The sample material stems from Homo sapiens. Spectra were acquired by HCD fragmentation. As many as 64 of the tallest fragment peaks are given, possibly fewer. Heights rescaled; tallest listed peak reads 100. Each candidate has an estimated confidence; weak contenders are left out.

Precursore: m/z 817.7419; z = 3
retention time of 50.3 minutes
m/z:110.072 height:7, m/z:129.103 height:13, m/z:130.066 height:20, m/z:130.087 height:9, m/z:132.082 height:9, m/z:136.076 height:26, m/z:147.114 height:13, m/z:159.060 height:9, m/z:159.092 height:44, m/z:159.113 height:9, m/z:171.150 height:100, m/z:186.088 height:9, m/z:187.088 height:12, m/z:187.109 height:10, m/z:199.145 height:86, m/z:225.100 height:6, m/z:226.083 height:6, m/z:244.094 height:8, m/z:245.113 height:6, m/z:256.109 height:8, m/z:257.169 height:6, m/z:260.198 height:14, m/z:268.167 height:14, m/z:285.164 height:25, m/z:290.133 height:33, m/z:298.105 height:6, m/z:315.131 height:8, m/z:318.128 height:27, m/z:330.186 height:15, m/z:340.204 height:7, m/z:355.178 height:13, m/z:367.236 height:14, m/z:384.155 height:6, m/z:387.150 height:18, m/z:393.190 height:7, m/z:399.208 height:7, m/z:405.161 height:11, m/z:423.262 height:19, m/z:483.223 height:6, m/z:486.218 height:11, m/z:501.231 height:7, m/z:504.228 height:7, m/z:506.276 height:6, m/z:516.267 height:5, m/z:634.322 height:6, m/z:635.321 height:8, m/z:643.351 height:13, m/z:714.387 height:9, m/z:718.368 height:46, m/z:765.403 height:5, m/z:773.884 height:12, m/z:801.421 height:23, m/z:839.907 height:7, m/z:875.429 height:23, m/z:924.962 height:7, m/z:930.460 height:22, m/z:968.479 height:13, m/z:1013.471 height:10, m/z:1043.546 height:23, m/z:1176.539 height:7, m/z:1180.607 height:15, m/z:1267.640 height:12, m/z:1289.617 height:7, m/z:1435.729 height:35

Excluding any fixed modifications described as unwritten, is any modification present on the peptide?
No modifications to list.

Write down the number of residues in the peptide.
22 amino acid residues.

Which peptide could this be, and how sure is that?
VVMWSVANEPASHLESAGYYLK
Estimated probability: 99%

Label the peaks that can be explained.
immonium H: 110.072
y1-H2O: 129.103
y1-NH3: 130.087
immonium Y: 136.076
y1: 147.114
immonium W: 159.092
int. SV-CO: 159.113
a2: 171.150
int. AN: 186.088
int. SV: 187.109
b2: 199.145
int. SH: 225.100
int. NE-H2O: 226.083
int. NE: 244.094
y2: 260.198
int. MW-CO: 290.133
int. ANE: 315.131
int. MW: 318.128
b3: 330.186
int. GYY: 384.155
int. MWS-H2O: 387.150
int. PASH: 393.190
int. MWS: 405.161
y3: 423.262
int. VMWS: 504.228
int. PASHL: 506.276
b4: 516.267
y11++: 634.322
int. PASHLE: 635.321
y5: 643.351
y6: 714.387
y13++: 718.368
y14-H2O++: 773.884
y7: 801.421
y15++: 839.907
y16++: 875.429
y17++: 924.962
y8: 930.460
y18++: 968.479
y9: 1043.546
y10: 1180.607
y11: 1267.640
y13: 1435.729

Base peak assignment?
Ion a2 is the peak at m/z 171.150: the first 2 residues (VV), charge 1+, minus CO.

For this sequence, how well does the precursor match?
The computed m/z is 817.7386; the error is therefore +4.0 ppm.

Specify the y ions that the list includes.
y1, y2, y3, y5, y6, y7, y8, y9, y10, y11, y13, y15, y16, y17 and y18.